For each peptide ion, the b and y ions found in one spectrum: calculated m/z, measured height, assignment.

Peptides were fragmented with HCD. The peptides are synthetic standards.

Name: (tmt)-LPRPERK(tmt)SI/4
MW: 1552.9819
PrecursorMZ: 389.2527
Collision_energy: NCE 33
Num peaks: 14
132.102 50 y1
219.134 60 y2
298.708 330 b3^2
320.201 70 y6^3
326.873 90 b6^3
343.254 579 b1
347.234 10 b4^2
366.750 70 y4^2
404.586 170 y8^3
411.755 130 b5^2
474.970 20 b8^3
479.798 999 y6^2
576.392 30 y3
606.375 20 y8^2

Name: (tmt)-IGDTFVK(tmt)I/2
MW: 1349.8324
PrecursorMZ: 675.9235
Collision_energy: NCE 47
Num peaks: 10
343.254 999 b1
400.276 80 b2
489.360 170 y2
515.303 480 b3
588.428 50 y3
616.350 210 b4
763.419 140 b5
836.544 40 y5
862.487 30 b6
1008.593 30 y7

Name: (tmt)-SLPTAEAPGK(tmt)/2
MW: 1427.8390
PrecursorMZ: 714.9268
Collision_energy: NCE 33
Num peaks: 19
317.202 430 b1
376.276 110 y1
430.286 999 b2
433.297 30 y2
500.287 50 y8^2
527.339 20 b3
530.350 799 y3
556.829 50 y9^2
601.387 350 y4
628.387 90 b4
699.424 140 b5
730.430 150 y5
801.467 100 y6
828.466 260 b6
899.504 280 b7
902.514 60 y7
999.567 759 y8
1053.578 20 b9
1112.651 70 y9

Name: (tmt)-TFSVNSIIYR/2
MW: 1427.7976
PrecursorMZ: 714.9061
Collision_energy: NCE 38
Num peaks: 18
175.119 999 y1
331.218 541 b1
338.182 208 y2
451.266 125 y3
478.286 208 b2
564.350 42 y4
565.318 416 b3
651.382 125 y5
664.387 333 b4
765.425 166 y6
778.430 416 b5
864.494 166 y7
865.462 874 b6
951.526 333 y8
978.546 416 b7
1091.630 208 b8
1098.594 375 y9
1254.693 125 b9